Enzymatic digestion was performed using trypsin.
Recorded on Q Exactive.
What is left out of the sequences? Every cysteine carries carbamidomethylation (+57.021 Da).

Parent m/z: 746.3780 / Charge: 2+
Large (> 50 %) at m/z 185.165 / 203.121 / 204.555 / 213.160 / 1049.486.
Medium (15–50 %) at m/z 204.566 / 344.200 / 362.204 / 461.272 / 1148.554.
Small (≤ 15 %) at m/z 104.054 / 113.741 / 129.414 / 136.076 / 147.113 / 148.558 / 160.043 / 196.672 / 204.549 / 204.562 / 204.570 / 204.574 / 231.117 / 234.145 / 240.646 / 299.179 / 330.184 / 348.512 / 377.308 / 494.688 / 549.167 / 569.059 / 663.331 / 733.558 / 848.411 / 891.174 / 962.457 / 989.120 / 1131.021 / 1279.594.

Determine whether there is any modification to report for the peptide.
No reportable modification.

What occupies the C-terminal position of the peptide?
Lysine, written K.

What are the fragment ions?
104.054 is imm. M, 147.113 is y1, 185.165 is a2, 203.121 is internal-VM-CO, 213.160 is b2, 231.117 is internal-VM, 234.145 is y2, 330.184 is internal-VMV, 344.200 is b3, 362.204 is y4, 461.272 is y5, 663.331 is y7, 848.411 is y9, 962.457 is y10, 1049.486 is y11, 1148.554 is y12, 1279.594 is y13

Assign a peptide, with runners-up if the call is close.
* IVMVSNGQSDVGASK - 99%

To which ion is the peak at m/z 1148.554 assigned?
Assignment for m/z 1148.554: y12, i.e. the last 12 residues (VSNGQSDVGASK), charge 1+.

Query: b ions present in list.
b2 and b3.

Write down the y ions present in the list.
y1, y2, y4, y5, y7, y9, y10, y11, y12 and y13.

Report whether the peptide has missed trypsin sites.
Count: 0.